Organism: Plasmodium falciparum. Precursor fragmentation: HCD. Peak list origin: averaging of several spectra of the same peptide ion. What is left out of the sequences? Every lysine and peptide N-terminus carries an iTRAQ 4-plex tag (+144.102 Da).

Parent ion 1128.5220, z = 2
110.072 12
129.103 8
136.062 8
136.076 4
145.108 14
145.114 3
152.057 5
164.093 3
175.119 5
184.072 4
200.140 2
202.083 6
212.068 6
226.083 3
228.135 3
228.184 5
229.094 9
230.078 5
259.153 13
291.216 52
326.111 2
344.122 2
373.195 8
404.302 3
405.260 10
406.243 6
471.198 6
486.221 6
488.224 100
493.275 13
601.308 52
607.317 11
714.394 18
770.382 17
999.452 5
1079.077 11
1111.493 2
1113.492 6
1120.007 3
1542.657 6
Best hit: NNDIISNNNNNDYNSDK (0.99)
Modifications: only the fixed ones; Chemical formula: C85[13C]6H142N28[15N]2O37; Explained intensity: 79%; Bonds covered: 12 of 16; Order not fixed by the main ion series: S6-N9, N11-D12
Labelled peaks:
110.072 12 unassigned
129.103 8 unassigned
136.062 8 unassigned
136.076 4 imm Y
145.108 14 whole tag
145.114 3 unassigned
152.057 5 unassigned
164.093 3 unassigned
175.119 5 unassigned
184.072 4 int. SN-H2O
200.140 2 unassigned
202.083 6 int. SN
212.068 6 unassigned
226.083 3 unassigned
228.135 3 unassigned
228.184 5 unassigned
229.094 9 int. NN
230.078 5 int. ND
259.153 13 b1
291.216 52 y1
326.111 2 unassigned
344.122 2 int. NND
373.195 8 b2
404.302 3 unassigned
405.260 10 unassigned
406.243 6 y2
471.198 6 b3-NH3
486.221 6 unassigned
488.224 100 b3
493.275 13 y3
601.308 52 b4
607.317 11 y4
714.394 18 b5
770.382 17 y5
999.452 5 y7
1079.077 11 unassigned
1111.493 2 unassigned
1113.492 6 y8
1120.007 3 precursor-NH3(2+)
1542.657 6 y12